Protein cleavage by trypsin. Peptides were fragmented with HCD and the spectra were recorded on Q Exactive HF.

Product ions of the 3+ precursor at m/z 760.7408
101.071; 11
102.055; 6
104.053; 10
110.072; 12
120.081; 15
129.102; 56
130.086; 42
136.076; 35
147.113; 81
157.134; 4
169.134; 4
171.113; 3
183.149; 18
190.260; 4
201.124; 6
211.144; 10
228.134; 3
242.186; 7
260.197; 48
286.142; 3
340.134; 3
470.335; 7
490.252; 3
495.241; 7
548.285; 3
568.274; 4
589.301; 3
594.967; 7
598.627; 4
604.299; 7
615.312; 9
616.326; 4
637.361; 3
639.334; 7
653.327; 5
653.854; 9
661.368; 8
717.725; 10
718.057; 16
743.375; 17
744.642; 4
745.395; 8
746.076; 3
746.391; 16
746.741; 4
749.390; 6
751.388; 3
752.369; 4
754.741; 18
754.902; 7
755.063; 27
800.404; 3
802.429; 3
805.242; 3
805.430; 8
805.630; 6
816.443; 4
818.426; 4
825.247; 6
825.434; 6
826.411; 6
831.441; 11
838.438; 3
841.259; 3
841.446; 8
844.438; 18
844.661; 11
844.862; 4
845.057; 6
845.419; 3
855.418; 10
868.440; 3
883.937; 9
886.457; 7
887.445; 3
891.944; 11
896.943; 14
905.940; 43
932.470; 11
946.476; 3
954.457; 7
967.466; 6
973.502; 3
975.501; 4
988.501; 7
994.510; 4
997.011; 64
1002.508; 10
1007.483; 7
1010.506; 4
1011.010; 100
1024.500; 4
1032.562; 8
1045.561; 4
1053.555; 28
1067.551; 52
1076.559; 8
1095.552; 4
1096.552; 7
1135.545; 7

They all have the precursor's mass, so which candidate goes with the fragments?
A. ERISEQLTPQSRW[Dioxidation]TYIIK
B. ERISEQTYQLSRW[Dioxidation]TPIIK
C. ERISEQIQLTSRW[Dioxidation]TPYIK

Choose B, ERISEQTYQLSRW[Dioxidation]TPIIK.

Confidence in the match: 85%
Annotation:
101.071	Imm-Q
102.055	a1
129.102	y1-18
130.086	y1-17
136.076	Imm-Y
147.113	y1
183.149	internal PI-28
201.124	internal IS
211.144	internal PI
242.186	y2-18
260.197	y2
470.335	y4
495.241	b8-18^2
568.274	b9^2
615.312	b5
637.361	y10^2
717.725	y17^3
718.057	y17^3 iso1
743.375	b6
746.391	b12^2
754.741	parent-18^3
755.063	parent-17^3
826.411	b7-18
855.418	b13^2
896.943	b14-18^2
905.940	b14^2
1007.483	b8
1011.010	b16^2
1067.551	b17^2
1135.545	b9